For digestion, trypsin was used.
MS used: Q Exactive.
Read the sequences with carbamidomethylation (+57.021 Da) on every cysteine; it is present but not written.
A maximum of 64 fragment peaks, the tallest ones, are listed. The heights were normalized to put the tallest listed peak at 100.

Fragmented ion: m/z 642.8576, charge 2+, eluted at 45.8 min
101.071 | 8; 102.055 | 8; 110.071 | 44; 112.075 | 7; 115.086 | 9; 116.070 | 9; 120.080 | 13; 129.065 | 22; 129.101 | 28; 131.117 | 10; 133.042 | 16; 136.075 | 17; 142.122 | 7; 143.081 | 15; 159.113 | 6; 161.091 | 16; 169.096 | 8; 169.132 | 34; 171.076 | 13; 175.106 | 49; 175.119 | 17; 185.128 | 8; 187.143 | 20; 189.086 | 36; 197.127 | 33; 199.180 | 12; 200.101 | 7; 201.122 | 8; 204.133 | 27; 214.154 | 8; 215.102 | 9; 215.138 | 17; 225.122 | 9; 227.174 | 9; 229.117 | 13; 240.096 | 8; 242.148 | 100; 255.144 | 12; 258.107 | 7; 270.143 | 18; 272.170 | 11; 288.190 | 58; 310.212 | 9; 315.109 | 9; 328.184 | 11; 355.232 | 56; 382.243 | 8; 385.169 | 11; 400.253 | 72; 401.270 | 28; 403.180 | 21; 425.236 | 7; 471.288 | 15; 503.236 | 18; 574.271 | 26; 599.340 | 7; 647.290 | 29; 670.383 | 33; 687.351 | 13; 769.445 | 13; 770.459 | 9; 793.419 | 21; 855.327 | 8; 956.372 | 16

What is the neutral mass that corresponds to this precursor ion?
The calculation (m/z − 1.00728) × 2 returns 1283.701 Da.

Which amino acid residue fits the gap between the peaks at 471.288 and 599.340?
The gap amounts to 128.052; the matching residue is glutamine (Q) at residue mass 128.059.

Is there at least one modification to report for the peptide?
The answer is no.

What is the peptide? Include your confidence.
1) STVDLVAQAPVGK 0.99

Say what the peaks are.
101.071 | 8 immonium Q; 102.055 | 8 ?; 110.071 | 44 ?; 112.075 | 7 ?; 115.086 | 9 ?; 116.070 | 9 ?; 120.080 | 13 ?; 129.065 | 22 ?; 129.101 | 28 y1-H2O+; 131.117 | 10 ?; 133.042 | 16 ?; 136.075 | 17 ?; 142.122 | 7 ?; 143.081 | 15 ?; 159.113 | 6 ?; 161.091 | 16 a2+; 169.096 | 8 ?; 169.132 | 34 ?; 171.076 | 13 b2-H2O+; 175.106 | 49 ?; 175.119 | 17 ?; 185.128 | 8 ?; 187.143 | 20 ?; 189.086 | 36 b2+; 197.127 | 33 ?; 199.180 | 12 ?; 200.101 | 7 ?; 201.122 | 8 ?; 204.133 | 27 y2+; 214.154 | 8 ?; 215.102 | 9 ?; 215.138 | 17 ?; 225.122 | 9 ?; 227.174 | 9 ?; 229.117 | 13 ?; 240.096 | 8 ?; 242.148 | 100 ?; 255.144 | 12 ?; 258.107 | 7 ?; 270.143 | 18 b3-H2O+; 272.170 | 11 ?; 288.190 | 58 ?; 310.212 | 9 ?; 315.109 | 9 ?; 328.184 | 11 int. VDL; 355.232 | 56 ?; 382.243 | 8 y4-H2O+; 385.169 | 11 b4-H2O+; 400.253 | 72 y4+; 401.270 | 28 ?; 403.180 | 21 b4+; 425.236 | 7 ?; 471.288 | 15 y5+; 503.236 | 18 ?; 574.271 | 26 ?; 599.340 | 7 y6+; 647.290 | 29 ?; 670.383 | 33 y7+; 687.351 | 13 ?; 769.445 | 13 y8+; 770.459 | 9 ?; 793.419 | 21 ?; 855.327 | 8 ?; 956.372 | 16 ?

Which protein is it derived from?
DUF4398 domain-containing protein (NITMOv2_0279, A0A0K2G6Y9), residues 124 to 136.

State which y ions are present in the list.
y2, y4, y5, y6, y7 and y8.

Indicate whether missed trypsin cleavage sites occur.
None.